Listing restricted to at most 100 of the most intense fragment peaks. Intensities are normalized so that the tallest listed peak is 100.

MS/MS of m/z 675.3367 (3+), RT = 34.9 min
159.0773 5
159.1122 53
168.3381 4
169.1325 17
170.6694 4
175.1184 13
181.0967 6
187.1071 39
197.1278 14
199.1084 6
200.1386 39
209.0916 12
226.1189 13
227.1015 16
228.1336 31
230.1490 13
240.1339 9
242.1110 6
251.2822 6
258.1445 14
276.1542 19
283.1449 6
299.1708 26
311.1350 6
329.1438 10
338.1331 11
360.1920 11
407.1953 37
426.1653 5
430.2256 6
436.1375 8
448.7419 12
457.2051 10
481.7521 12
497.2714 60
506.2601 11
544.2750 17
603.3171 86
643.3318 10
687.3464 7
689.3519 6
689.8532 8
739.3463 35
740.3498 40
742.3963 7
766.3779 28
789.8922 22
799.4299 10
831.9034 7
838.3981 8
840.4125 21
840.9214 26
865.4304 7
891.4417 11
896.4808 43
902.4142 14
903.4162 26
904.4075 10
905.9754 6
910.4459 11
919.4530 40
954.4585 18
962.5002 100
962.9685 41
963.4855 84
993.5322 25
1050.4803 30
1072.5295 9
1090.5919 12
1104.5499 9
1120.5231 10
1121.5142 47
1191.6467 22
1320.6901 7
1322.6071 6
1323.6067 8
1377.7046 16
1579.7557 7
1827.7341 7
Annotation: int(GT) at 159.0773, a(2) at 159.1122, int(PV-CO) at 169.1325, b(2) at 187.1071, int(PV) at 197.1278, b(3)-H2O at 226.1189, int(TK) at 230.1490, y(2)-H2O at 258.1445, y(2) at 276.1542, int(PVY) at 360.1920, y(3) at 407.1953, y(8)++ at 481.7521, y(4) at 506.2601, y(5) at 603.3171, int(PVYPVM) at 687.3464, y(12)++ at 689.3519, y(12)++ isotope at 689.8532, y(6) at 766.3779, y(14)++ at 789.8922, y(15)-NH3++ at 831.9034, y(15)++ at 840.4125, y(15)++ isotope at 840.9214, y(17)-H2O++ at 910.4459, y(17)++ at 919.4530, y(18)-NH3++ at 954.4585, y(8) at 962.5002, y(18)++ at 962.9685, y(9) at 1090.5919, y(10) at 1191.6467, y(11) at 1320.6901, y(12) at 1377.7046
Top hit: VSGTTSNGETKPVYPVMEK
Confidence in the match: confident
Could also be: none
Modified residues: none; Formula: C87H142N22O31S; Calculated monoisotopic mass: 2022.9932 Da; Precursor error: -2.4 ppm; Intensity explained: 48%; Bonds covered: 14 of 18; Protein's organism: Homo sapiens; Order not shown by the fragments: G3-T4, S6-N7, P12-V13, E18-K19

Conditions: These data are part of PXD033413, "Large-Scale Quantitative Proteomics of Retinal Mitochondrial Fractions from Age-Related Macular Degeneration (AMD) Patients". The sample was prepared from Homo sapiens. The sample: material: retinal pigment epithelium, organelle-enriched fraction; clinical group: early AMD (Minnesota Grading System stage 2). Proteins were cut into peptides with trypsin. Recorded on Orbitrap Fusion Lumos.